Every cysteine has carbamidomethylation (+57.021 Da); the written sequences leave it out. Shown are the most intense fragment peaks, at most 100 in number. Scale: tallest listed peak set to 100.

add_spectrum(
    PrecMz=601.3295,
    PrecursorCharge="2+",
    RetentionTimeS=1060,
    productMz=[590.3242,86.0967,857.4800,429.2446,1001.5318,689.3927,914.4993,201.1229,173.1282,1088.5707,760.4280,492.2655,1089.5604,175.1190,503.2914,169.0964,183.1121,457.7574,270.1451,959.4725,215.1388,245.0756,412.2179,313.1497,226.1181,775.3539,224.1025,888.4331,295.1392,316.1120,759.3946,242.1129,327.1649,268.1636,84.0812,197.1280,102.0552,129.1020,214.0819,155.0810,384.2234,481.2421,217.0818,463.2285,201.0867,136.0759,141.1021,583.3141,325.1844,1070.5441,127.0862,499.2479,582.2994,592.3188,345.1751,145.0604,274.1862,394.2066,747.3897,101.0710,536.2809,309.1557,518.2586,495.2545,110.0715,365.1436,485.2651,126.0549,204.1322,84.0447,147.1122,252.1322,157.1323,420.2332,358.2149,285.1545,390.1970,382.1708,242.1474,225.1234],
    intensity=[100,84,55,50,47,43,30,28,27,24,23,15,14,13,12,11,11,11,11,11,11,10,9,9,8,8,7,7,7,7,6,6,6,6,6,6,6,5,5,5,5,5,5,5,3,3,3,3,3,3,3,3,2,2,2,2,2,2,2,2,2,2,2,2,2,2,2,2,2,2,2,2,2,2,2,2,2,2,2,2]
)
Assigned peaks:
- y1 +R, 175.1190
- y2 +V, 274.1862
- y4 +TQ, 503.2914
- y5 +S, 590.3242
- y6 +V, 689.3927
- y7 +A, 760.4280
- y8 +P, 857.4800
- y8^2, 429.2446
- y9 +G, 914.4993
- y9^2, 457.7574
- y10 +S, 1001.5318
- y11 +S, 1088.5707
- b2 +IS, 201.1229
- b4 +SG, 345.1751
- y10-H2O^2, 492.2655
- b2-H2O, 183.1121
- b3-H2O, 270.1451
- b4-H2O, 327.1649
- b6-H2O, 495.2545
- a2, 173.1282
- precursor-H2O^2, 592.3188
- internal GP-CO, 127.0862
- internal PA-CO, 141.1021
- internal SG, 145.0604
- internal GP, 155.0810
- internal PA, 169.0964
- internal SGP-H2O, 224.1025
- internal GPA, 226.1181
- internal SGP, 242.1129
- internal PAV, 268.1636
- internal SGPA, 313.1497
- internal GPAV, 325.1844
- immonium Q-NH3, 84.0447
- immonium L/I, 86.0967
- immonium Q, 101.0710
Sequence: ISSGPAVSTQVR
Confidence: secure, 99%
Modified residues: none; Formula: C50H88N16O18; Theoretical neutral mass: 1200.6463 Da; Explained intensity: 78%; Cleavages seen: 10 of 11; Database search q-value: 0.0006
Probably co-isolated: DEALNNDDLGK, charge 2, m/z 602.28; its peaks: y1 147.1122, y2 204.1322, b2 245.0756, b3 316.1120, y7 775.3539, y8 888.4331, y9 959.4725

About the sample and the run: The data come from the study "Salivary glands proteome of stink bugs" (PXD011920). Conditions of this sample: material: salivary glands (mature females); extract: soluble protein, trypsin digest. Digestion of the proteins employed trypsin. Source instrument: Q Exactive Plus.